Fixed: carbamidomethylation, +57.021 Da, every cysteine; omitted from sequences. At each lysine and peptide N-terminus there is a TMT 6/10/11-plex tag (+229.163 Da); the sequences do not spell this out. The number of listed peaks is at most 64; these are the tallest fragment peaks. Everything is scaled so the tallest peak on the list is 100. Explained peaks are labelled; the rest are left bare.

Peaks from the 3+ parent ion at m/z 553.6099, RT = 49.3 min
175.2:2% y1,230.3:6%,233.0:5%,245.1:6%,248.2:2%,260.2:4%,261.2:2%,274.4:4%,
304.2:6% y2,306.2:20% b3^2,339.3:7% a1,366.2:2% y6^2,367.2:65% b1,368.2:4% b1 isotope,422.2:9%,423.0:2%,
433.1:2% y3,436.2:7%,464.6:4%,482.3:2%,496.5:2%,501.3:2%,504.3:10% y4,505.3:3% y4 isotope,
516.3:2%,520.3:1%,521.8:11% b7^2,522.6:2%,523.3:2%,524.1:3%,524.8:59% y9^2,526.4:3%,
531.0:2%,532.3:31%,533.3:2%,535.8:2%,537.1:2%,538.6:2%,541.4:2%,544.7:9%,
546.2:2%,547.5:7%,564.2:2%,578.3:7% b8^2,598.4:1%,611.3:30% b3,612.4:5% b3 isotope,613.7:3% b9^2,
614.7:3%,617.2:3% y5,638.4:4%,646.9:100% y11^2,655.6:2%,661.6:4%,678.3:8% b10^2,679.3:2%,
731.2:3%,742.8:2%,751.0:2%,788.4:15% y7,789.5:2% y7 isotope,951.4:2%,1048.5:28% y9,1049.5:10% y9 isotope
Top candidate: HPM[+15.9949]PYGNLAEQ[+0.9840]R
Confidence in the match: almost certain
Calculated mass: 1657.8085 Da | Share of listed intensity explained: 72% | Observed mass: 1657.808 Da

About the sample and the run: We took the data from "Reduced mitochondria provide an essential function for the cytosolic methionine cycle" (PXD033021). The sample was prepared from Paratrimastix pyriformis. Sample conditions: material: cells; tmt channels: differential centrifugation subcellular fractions (LOPIT). The proteins had been digested by trypsin. Fragmentation was carried out by CID, with Orbitrap Fusion as the instrument. MS2 resolution: low (0.5 m/z tolerance).